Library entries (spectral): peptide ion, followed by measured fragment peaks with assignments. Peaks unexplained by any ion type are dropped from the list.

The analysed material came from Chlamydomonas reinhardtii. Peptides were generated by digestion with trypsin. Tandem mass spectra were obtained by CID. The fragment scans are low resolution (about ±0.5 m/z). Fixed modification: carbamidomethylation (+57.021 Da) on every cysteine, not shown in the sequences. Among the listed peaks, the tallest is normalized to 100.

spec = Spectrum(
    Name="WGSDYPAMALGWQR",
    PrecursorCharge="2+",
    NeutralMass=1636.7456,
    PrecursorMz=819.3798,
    peakList=[(428.17, 3, "b(4)-H2O"), (429.15, 3, "b(4)-NH3"), (446.21, 5, "b(4)"), (489.33, 3, "y(3)"), (515.35, 3, "y(9)++"), (546.30, 23, "y(4)"), (547.24, 4, "y(4) isotope"), (581.29, 9, "a(5)"), (591.21, 7, "b(5)-H2O"), (596.98, 4, "y(10)++"), (609.23, 18, "b(5)"), (610.23, 4, "b(5) isotope"), (659.40, 14, "y(5)"), (660.36, 3, "y(5) isotope"), (706.30, 2, "b(6)"), (730.44, 19, "y(6)"), (731.44, 5, "y(6) isotope"), (777.32, 2, "b(7)"), (810.60, 9, "prec-H2O++"), (861.44, 9, "y(7)"), (862.46, 3, "y(7) isotope"), (890.44, 3, "b(8)-H2O"), (908.38, 5, "b(8)"), (932.52, 6, "y(8)"), (961.42, 3, "b(9)-H2O"), (962.23, 2, "b(9)-H2O isotope"), (979.45, 5, "b(9)"), (980.42, 2, "b(9) isotope"), (1029.60, 100, "y(9)"), (1030.58, 38, "y(9) isotope"), (1074.48, 3, "b(10)-H2O"), (1075.57, 2, "b(10)-H2O isotope"), (1092.50, 9, "b(10)"), (1093.44, 3, "b(10) isotope"), (1149.53, 2, "b(11)"), (1192.60, 17, "y(10)"), (1193.61, 7, "y(10) isotope"), (1335.65, 4, "b(12)"), (1336.61, 2, "b(12) isotope"), (1394.68, 3, "y(12)"), (1463.67, 2, "b(13)")]
)
Est. probability: 99%